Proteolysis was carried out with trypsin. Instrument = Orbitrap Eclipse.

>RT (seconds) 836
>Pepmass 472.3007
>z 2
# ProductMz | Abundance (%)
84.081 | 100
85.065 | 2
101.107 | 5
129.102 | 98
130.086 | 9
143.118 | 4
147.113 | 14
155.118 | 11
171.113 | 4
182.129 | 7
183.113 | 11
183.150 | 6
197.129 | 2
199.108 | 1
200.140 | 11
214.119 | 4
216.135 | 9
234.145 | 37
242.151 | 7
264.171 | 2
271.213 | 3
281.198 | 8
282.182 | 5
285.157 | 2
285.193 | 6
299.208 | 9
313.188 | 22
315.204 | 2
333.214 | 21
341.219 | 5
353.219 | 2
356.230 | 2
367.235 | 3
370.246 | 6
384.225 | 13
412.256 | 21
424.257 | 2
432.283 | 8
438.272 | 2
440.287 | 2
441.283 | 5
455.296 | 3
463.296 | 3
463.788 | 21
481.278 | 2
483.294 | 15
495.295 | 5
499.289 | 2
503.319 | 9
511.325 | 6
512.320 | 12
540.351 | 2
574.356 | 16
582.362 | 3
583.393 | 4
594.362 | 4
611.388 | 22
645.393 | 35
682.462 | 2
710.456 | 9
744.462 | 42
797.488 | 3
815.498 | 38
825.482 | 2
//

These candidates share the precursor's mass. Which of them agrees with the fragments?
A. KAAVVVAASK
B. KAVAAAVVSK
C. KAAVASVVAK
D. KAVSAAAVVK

KAVAAAVVSK (B).

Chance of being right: 0.99
Peak labels: 84.08 (imm(K-NH3)), 101.11 (a1), 129.10 (y1-H2O), 130.09 (y1-NH3), 143.12 (internal AV-CO), 147.11 (y1), 171.11 (internal AV), 182.13 (b2-H2O), 183.11 (b2-NH3), 200.14 (b2), 214.12 (internal AAA), 216.14 (y2-H2O), 234.15 (y2), 242.15 (internal AVA), 271.21 (a3), 281.20 (b3-H2O), 282.18 (b3-NH3), 299.21 (b3), 313.19 (internal AVAA), 315.20 (y3-H2O), 333.21 (y3), 341.22 (internal AAVV), 353.22 (b4-NH3), 370.25 (b4), 424.26 (b5-NH3), 432.28 (y4), 441.28 (b5), 463.30 (precursor-H2O^2), 463.79 (precursor-NH3^2), 495.30 (b6-NH3), 503.32 (y5), 512.32 (b6), 574.36 (y6), 583.39 (a7), 594.36 (b7-NH3), 611.39 (b7), 645.39 (y7), 682.46 (a8), 710.46 (b8), 744.46 (y8), 797.49 (b9), 815.50 (y9)